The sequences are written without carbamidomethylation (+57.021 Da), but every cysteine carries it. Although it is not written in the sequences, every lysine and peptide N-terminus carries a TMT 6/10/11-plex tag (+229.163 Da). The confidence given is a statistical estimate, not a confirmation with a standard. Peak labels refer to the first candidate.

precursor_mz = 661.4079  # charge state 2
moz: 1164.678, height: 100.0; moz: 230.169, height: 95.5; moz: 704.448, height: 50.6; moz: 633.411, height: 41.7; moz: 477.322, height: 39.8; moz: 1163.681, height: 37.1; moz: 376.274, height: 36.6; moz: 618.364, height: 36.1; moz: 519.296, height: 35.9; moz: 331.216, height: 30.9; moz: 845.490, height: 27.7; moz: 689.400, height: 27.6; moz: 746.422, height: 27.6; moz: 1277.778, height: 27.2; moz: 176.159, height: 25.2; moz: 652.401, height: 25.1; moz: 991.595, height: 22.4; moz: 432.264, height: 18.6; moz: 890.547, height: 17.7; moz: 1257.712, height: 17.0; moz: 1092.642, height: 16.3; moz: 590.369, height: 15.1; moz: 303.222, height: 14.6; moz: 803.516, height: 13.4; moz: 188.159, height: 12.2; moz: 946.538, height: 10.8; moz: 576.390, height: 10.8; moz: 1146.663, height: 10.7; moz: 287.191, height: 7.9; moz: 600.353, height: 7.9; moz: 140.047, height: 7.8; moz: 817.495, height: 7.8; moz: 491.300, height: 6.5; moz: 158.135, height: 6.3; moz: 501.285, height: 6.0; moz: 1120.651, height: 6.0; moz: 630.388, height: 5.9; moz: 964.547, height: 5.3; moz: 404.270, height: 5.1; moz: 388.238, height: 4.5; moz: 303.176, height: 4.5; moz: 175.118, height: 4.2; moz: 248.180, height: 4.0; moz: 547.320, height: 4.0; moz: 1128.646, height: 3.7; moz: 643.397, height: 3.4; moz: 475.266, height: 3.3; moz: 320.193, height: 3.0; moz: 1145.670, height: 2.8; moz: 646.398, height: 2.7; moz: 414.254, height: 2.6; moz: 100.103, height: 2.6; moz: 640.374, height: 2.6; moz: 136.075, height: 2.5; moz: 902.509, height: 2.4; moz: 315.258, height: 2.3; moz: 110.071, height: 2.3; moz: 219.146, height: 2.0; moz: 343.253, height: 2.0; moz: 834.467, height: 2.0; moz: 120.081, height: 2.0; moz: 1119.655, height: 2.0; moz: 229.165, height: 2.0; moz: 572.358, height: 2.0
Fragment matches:
- y1+ +K, 376.274
- y2+ +T, 477.322
- y3+ +V, 576.390
- y4+ +G, 633.411
- y5+ +A, 704.448
- y6+ +V, 803.516
- y7+ +S, 890.547
- y8+ +T, 991.595
- b1+ +T, 331.216
- b2+ +T, 432.264
- b3+ +S, 519.296
- b4+ +V, 618.364
- b5+ +A, 689.400
- b6+ +G, 746.422
- b7+ +V, 845.490
- b8+ +T, 946.538
- b2-H2O+, 414.254
- b3-H2O+, 501.285
- b4-H2O+, 600.353
- a1+, 303.222
- a2+, 404.270
- a3+, 491.300
- a4+, 590.369
- a7+, 817.495
- precursor-H2O++, 652.401
- cleaved tag, 230.169
Sequence: TTSVAGVTK
Certainty: 99%
Molecular formula: C52[13C]8H106N12[15N]2O18 | Bonds covered: 8 of 8 | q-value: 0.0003 | Protein: Uncharacterized protein (NEMVEDRAFT_v1g248893, A7TCV6) | Stretches of unproven order: none

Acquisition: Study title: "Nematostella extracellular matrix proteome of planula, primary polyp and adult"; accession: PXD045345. This one is from Nematostella vectensis. Sample details: material: decellularized mesoglea (extracellular matrix). Digestion was done with trypsin. Recorded on Q Exactive.